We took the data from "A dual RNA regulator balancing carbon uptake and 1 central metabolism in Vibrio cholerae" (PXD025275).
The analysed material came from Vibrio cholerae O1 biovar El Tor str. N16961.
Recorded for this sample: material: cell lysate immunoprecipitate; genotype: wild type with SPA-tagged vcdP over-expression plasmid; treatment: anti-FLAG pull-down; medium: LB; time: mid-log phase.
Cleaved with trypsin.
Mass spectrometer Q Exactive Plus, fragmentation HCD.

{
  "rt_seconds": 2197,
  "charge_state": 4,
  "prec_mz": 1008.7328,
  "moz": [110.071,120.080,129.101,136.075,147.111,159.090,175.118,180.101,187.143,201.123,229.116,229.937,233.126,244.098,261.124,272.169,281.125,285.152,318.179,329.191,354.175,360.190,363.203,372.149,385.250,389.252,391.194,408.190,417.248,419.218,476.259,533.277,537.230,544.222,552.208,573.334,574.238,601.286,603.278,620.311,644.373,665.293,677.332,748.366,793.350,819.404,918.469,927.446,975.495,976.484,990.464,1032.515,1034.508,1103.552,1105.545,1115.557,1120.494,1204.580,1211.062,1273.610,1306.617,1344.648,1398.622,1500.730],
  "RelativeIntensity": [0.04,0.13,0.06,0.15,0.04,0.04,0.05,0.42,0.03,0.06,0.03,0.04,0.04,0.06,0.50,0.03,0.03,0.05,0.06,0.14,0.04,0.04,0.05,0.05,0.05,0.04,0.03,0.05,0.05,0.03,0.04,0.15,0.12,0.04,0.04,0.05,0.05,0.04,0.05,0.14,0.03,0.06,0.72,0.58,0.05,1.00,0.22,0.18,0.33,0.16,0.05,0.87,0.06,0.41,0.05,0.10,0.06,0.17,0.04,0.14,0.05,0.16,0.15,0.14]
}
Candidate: IM[Oxidation]FEGAQGTLLDIDHGTYPYVTSSNTTAGGVAAGSGFGPR
Confidence in the match: 90%
Mods: oxidation on M2
Elemental formula: C176H267N47O60S
Calculated monoisotopic mass: 4030.9007 Da
Precursor error: +0.3 ppm
Matched intensity: 68%
Cleavages seen: 18 of 39
Protein match: Adenylosuccinate synthetase (purA, Q9KNX8)
Protein positions: 219-258
Species: Vibrio cholerae
Precursor neutral mass: 4030.902 Da
What each peak is:
* 110.071 = imm. H
* 120.080 = imm. F
* 136.075 = imm. Y
* 175.118 = y1
* 201.123 = int. VT
* 229.116 = int. LD
* 261.124 = b2
* 272.169 = y2
* 285.152 = int. AGGV
* 329.191 = y3
* 360.190 = int. PYV
* 408.190 = b3
* 476.259 = y4
* 533.277 = y5
* 537.230 = b4
* 603.278 = y6-NH3
* 620.311 = y6
* 665.293 = b6
* 677.332 = y7
* 748.366 = y8
* 793.350 = b7
* 819.404 = y9
* 918.469 = y10
* 975.495 = y11
* 1032.515 = y12
* 1103.552 = y13
* 1211.062 = b22-H2O^2+